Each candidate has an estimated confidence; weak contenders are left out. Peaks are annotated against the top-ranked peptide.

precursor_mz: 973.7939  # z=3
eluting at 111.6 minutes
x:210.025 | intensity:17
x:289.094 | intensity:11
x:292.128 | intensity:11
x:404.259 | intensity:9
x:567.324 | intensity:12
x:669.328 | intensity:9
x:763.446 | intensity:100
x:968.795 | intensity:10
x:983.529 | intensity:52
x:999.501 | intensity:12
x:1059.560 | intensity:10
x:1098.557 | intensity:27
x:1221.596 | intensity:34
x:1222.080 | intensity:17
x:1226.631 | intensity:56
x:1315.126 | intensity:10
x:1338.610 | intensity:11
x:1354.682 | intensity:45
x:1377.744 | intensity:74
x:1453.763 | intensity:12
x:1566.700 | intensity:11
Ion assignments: 404.259 (y3 +TRK), 567.324 (y4 +Y), 763.446 (y6 +PV), 983.529 (y8 +GY), 1098.557 (y9 +D), 1226.631 (y11 +GA), 1354.682 (y12 +Q), 1453.763 (y13 +V), 999.501 (y17²⁺), 1221.596 (y21²⁺), 292.128 (b3 +GAY), 669.328 (y12-NH3²⁺)
Top candidate: GAYWDSEIKQC(+57.02)QVQGADGYPVYTRK (fairly confident, 90%)
Modified residues: carbamidomethylation on C11
Molecular formula: C129H191N35O41S
Calculated monoisotopic mass: 2918.3657 Da
Matched intensity: 69%
Bonds covered: 11 of 24
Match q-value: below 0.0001
Protein: Bifunctional protein PutA (putA, Q9I5F6)
Residues: 362-386
Protein's organism: Pseudomonas aeruginosa
Measured neutral mass: 2918.360 Da
Order taken from the database: G1-Y3, D5-I8, K9-Q12, G15-A16, G18-Y19, P20-V21, T23-K25

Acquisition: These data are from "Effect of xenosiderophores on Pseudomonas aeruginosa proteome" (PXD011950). Sample source (organism): Pseudomonas aeruginosa PAO1. Conditions of this sample: strain: PAO1; material: cell lysate; medium: iron-starvation medium. Digest: trypsin. The instrument used was Q Exactive.